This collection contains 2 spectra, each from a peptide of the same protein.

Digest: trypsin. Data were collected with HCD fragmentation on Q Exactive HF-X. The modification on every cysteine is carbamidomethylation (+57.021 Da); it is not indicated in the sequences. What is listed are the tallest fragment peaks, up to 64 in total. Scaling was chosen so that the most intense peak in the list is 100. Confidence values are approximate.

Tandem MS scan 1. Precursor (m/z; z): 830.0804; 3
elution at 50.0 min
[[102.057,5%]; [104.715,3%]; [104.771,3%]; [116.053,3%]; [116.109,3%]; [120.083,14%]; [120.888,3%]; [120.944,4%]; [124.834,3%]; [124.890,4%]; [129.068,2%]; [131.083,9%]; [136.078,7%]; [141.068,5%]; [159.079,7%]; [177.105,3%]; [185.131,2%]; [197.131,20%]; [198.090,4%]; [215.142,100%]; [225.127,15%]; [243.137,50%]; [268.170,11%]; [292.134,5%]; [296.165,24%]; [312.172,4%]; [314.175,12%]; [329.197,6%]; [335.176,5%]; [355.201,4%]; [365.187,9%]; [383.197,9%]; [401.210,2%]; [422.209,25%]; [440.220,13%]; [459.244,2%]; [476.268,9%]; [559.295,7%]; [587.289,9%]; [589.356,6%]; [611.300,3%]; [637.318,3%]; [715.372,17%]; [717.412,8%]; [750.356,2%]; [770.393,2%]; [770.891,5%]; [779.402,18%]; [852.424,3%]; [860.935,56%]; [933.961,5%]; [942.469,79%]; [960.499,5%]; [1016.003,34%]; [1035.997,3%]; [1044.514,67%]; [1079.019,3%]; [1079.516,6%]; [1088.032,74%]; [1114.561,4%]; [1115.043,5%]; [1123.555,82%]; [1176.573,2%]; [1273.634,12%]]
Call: ELASGFYYQRPSENEQLFGPR (confidence 99%)
Identified fragments:
a1: 102.06
immonium F: 120.08
int(AS-CO): 131.08
immonium Y: 136.08
int(AS-H2O): 141.07
int(AS): 159.08
int(LA): 185.13
a2: 215.14
b2-H2O: 225.13
b2: 243.14
int(YQ): 292.13
b3-H2O: 296.17
y3-NH3: 312.17
b3: 314.18
y3: 329.20
b4-H2O: 383.20
b4: 401.21
b5-H2O: 440.22
y4-NH3: 459.24
y4: 476.27
b6-H2O: 587.29
y5: 589.36
int(YYQR): 611.30
y11²⁺: 637.32
y12²⁺: 715.37
y6: 717.41
b7-H2O: 750.36
y13-H2O²⁺: 770.39
y13-NH3²⁺: 770.89
y13²⁺: 779.40
y14-NH3²⁺: 852.42
y14²⁺: 860.94
y15-NH3²⁺: 933.96
y15²⁺: 942.47
y8: 960.50
y16²⁺: 1016.00
y17-NH3²⁺: 1036.00
y17²⁺: 1044.51
y18-H2O²⁺: 1079.02
y18-NH3²⁺: 1079.52
y18²⁺: 1088.03
y19-NH3²⁺: 1115.04
y19²⁺: 1123.56
y10: 1176.57
y11: 1273.63

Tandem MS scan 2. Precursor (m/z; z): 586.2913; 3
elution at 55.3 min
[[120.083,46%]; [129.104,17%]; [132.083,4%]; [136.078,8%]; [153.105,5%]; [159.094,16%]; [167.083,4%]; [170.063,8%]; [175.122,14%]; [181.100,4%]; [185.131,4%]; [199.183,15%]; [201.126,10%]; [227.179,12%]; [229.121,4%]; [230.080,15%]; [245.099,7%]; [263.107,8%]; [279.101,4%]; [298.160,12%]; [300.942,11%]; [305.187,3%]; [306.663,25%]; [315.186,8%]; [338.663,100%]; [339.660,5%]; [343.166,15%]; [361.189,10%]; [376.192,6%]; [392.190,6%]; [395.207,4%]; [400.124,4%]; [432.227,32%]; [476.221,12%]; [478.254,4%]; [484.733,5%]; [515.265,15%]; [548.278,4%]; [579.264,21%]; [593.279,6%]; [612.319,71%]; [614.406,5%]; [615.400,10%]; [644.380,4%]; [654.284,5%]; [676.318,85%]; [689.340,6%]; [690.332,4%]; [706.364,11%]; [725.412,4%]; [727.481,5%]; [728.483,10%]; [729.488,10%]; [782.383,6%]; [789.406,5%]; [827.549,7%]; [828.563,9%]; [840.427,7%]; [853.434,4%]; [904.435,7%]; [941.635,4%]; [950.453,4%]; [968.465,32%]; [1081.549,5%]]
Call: WKYDLFDLPM[+15.9949]AGER (confidence 99%)
Identified fragments:
immonium F: 120.08
immonium Y: 136.08
immonium W: 159.09
y1: 175.12
y3²⁺: 181.10
int(DL-CO): 201.13
int(DL): 229.12
int(PM[+15.9949]): 245.10
int(FD): 263.11
int(YD): 279.10
b2-NH3: 298.16
y6-CH4SO²⁺: 306.66
b2: 315.19
y6²⁺: 338.66
y3: 361.19
int(DLF): 376.19
int(YDL): 392.19
y7²⁺: 395.21
y4: 432.23
b7-NH3²⁺: 476.22
b3: 478.25
b7²⁺: 484.73
y5-CH4SO: 515.27
y5: 579.26
b4: 593.28
y6-CH4SO: 612.32
y6: 676.32
b5-NH3: 689.34
b11-NH3²⁺: 690.33
b5: 706.36
y7: 789.41
y8-CH4SO: 840.43
b6: 853.43
y8: 904.44
b7-H2O: 950.45
b7: 968.47
b8: 1081.55

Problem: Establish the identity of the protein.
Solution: Collagenase-like protease (yrrO, A0A1D2LTC6, Brochothrix thermosphacta).

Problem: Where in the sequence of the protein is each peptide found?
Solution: WKYDLFDLPMAGER (202-215), ELASGFYYQRPSENEQLFGPR (302-322).

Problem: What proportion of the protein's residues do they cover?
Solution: 35/411 residues (9%).